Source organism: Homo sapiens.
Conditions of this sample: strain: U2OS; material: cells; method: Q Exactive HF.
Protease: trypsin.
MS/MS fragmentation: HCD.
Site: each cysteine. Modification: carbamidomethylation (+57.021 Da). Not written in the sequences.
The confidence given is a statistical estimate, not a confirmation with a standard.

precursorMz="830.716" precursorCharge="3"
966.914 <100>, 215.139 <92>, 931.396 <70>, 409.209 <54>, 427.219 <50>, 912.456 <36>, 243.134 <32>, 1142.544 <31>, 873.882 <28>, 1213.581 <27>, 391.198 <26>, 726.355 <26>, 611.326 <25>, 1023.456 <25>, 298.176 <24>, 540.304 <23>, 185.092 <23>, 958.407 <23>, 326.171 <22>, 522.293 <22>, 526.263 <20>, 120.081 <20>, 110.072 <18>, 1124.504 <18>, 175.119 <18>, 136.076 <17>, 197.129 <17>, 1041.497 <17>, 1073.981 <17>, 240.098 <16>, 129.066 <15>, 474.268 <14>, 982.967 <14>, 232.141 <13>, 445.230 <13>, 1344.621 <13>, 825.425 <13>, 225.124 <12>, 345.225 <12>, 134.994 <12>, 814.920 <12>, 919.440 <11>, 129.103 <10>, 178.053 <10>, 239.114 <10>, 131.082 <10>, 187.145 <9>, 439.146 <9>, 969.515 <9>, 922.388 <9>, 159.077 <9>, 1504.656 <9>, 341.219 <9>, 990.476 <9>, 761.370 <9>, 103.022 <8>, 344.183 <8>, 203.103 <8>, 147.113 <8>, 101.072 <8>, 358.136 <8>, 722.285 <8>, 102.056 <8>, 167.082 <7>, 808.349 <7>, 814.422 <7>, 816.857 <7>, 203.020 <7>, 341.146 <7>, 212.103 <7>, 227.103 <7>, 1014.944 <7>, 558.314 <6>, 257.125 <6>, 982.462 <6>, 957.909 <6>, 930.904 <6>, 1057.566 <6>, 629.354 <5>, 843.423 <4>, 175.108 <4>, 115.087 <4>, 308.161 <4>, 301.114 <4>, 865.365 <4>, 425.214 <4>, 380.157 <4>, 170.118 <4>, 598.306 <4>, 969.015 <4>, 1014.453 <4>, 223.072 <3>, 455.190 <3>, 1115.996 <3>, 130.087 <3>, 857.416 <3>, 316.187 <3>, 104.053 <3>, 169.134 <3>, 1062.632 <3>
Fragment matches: 175.12 y1; 232.14 y2; 345.23 y3; 474.27 y4; 611.33 y5; 726.36 y6; 825.43 y7; 912.46 y8; 1041.50 y9; 1142.54 y10; 1213.58 y11; 1344.62 y12; 1504.66 y13; 816.86 y14++; 873.88 y15++; 931.40 y16++; 966.91 y17++; 1023.46 y18++; 1073.98 y19++; 1124.50 y20++; 243.13 b2; 344.18 b3; 445.23 b4; 558.31 b5; 629.35 b6; 808.35 y14-NH3++; 865.37 y15-NH3++; 922.39 y16-H2O++; 957.91 y17-H2O++; 958.41 y17-NH3++; 1014.45 y18-H2O++; 1014.94 y18-NH3++; 1116.00 y20-NH3++; 225.12 b2-H2O; 326.17 b3-H2O; 427.22 b4-H2O; 540.30 b5-H2O; 102.06 a1; 215.14 a2; 316.19 a3; 175.11 int. TT-CO; 185.09 int. TT-H2O; 203.10 int. TT; 301.11 int. AN[Deamidated]N; 358.14 int. N[Deamidated]NQ; 101.07 imm. Q; 104.05 imm. M; 110.07 imm. H
Best candidate: EITTLAN[Deamidated]NQCMATESVDHELGR
Chance of being right: 95%
Alternatives: EITTLANN[Deamidated]QCMATESVDHELGR 5%
Too few site-determining ions to place the modification firmly.
PTMs: deamidation on N7
Elemental formula: C100H164N30O40S2
Bonds covered: 20 of 21
Protein match: Histone-lysine N-methyltransferase EHMT1 (EHMT1, Q9H9B1)
Location: 531-552
Measured neutral mass: 2489.126 Da
Stretches of unproven order: E1-I2